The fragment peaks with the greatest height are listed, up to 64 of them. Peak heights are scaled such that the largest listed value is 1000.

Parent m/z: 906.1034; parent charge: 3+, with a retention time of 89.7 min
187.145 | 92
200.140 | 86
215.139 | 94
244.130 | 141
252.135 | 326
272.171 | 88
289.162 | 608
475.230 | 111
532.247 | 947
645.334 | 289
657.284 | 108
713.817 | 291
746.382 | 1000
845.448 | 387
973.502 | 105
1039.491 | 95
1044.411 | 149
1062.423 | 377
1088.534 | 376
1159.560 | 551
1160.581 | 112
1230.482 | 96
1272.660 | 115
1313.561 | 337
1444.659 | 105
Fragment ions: 187.145 a2, 215.139 b2, 289.162 y2, 475.230 y4, 532.247 y5, 645.334 y6, 746.382 y7, 845.448 y8, 973.502 y9, 1044.411 b11-H2O, 1062.423 b11, 1088.534 y10, 1159.560 y11, 1272.660 y12, 1313.561 b14-H2O, 1444.659 b15
Putative peptide: ITGSEDEGEGSPATLLADQVTLGADNR, 90%
Molecular formula: C111H182N32O47; Calculated monoisotopic mass: 2715.2835 Da; Precursor error: +1.8 ppm; Cleavages seen: 12 of 26; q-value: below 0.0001; From protein: LPS-assembly protein LptD (lptD, A1B0G7); Organism: Paracoccus denitrificans; Stretches of unproven order: I1-T2, G3-S11, P12-L15, A24-D25, N26-R27

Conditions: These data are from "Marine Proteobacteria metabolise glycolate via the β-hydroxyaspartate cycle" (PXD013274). Organism(s): Paracoccus denitrificans PD1222. Sample conditions: strain: PD1222; material: cells; time: mid-exponential phase; extract: SDS lysate, tryptic peptides (SP3). Proteolysis was carried out with trypsin. The mass spectrometer was Q Exactive.